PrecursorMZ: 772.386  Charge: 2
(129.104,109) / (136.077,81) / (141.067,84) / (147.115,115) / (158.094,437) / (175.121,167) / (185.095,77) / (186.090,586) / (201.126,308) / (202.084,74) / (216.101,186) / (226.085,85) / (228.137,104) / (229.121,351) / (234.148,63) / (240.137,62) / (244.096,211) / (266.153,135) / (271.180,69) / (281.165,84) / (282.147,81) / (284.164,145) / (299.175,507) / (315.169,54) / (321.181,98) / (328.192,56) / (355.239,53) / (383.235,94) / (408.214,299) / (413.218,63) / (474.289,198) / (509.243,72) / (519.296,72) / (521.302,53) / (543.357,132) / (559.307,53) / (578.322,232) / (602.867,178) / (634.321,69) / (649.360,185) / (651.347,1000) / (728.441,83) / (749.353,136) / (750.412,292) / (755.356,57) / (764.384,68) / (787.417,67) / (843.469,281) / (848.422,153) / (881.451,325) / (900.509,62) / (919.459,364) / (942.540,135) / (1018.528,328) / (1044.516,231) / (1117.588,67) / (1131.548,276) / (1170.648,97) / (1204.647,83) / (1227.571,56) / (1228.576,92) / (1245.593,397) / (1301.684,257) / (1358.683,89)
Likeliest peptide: NALNSYMTAGISSSK - confident, 99%
Modifications: none
Chemical formula: C64H106N18O24S
Calculated monoisotopic mass: 1542.7348 Da
Intensity explained: 48%
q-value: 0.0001
Neutral mass: 1542.757 Da
Order not fixed by the main ion series: N1-A2
What each peak is:
186.090 b2
299.175 b3
158.094 a2
1245.593 y12
881.451 y9
201.126 int IS
408.214 y4
750.412 y8
1131.548 y11
578.322 y6
1044.516 y10
649.360 y7
147.115 y1
129.104 y1-H2O
228.137 int LN
321.181 y3
1228.576 y12-NH3
1358.683 y13
281.165 b3-H2O
136.077 immonium Y
282.147 b3-NH3
202.084 int NS
271.180 a3
413.218 b4
234.148 y2
315.169 int LNS
521.302 y5

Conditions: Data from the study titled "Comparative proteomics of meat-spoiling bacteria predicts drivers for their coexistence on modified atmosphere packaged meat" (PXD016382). Experimental condition: material: bacterial cells; medium: meat simulation medium; time: exponential growth phase. Enzymatic digestion was performed using trypsin. Fragmentation by HCD; spectra measured on Q Exactive HF-X.